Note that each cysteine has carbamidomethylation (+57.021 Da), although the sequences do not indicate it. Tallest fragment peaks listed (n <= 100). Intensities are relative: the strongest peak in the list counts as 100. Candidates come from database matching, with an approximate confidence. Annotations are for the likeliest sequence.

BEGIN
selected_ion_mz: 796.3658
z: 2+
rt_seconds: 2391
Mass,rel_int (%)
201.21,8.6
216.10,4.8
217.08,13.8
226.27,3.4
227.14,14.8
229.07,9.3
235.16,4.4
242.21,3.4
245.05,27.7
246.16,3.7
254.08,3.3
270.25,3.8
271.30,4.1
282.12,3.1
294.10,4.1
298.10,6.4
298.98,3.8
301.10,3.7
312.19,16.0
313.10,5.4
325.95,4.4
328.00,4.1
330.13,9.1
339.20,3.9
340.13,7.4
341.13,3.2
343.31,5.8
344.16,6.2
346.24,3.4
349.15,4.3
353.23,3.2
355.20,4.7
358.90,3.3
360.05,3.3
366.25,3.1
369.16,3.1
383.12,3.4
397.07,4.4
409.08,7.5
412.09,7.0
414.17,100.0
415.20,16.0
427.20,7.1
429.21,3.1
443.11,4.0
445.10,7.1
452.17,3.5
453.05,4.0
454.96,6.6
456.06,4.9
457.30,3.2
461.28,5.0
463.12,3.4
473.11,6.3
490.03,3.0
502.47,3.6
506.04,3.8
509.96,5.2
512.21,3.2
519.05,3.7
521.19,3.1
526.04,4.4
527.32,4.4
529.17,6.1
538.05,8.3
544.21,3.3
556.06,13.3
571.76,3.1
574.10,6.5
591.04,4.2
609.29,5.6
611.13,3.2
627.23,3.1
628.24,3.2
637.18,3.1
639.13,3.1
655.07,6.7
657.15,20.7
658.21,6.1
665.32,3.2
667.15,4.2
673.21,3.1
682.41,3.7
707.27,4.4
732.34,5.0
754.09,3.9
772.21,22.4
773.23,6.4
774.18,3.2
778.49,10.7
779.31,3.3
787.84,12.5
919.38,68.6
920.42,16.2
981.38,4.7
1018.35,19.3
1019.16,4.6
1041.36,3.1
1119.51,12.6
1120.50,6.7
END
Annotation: 217.08 -> a2; 227.14 -> b2-H2O; 229.07 -> y2-NH3; 245.05 -> b2; 330.13 -> a3; 340.13 -> b3-H2O; 414.17 -> y4; 415.20 -> y4 iso1; 445.10 -> a4; 473.11 -> b4; 512.21 -> y5-NH3; 529.17 -> y5; 556.06 -> b5-H2O; 574.10 -> b5; 657.15 -> y6; 658.21 -> y6 iso1; 673.21 -> b6; 772.21 -> y7; 773.23 -> y7 iso1; 919.38 -> y8; 920.42 -> y8 iso1; 1018.35 -> y9; 1019.16 -> y9 iso1; 1119.51 -> y10; 1120.50 -> y10 iso1
Candidates:
1. EDIDTVFDQDPAAR - 0.99
Modified residues: none
Molecular formula: C67H102N18O27
Theoretical neutral mass: 1590.7162 Da
Share of listed intensity explained: 55%
Bond coverage: 8 of 13
Protein match: Serine acetyltransferase (cysE, Q06750)
Location: 8-21
Species: Bacillus subtilis

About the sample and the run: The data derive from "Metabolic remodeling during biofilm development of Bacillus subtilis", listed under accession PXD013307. Source organism: Bacillus subtilis subsp. subtilis NCIB 3610 = ATCC 6051 = DSM 10. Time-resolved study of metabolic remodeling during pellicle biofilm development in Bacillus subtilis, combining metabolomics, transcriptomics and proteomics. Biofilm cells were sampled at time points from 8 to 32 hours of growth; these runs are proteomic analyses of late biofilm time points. Conditions of this sample: strain: NCIB 3610; material: pellicle biofilm cells; time: 32 h. Peptides were generated by digestion with trypsin. Ion dissociation was performed by HCD. MS2 resolution: low (0.5 m/z tolerance).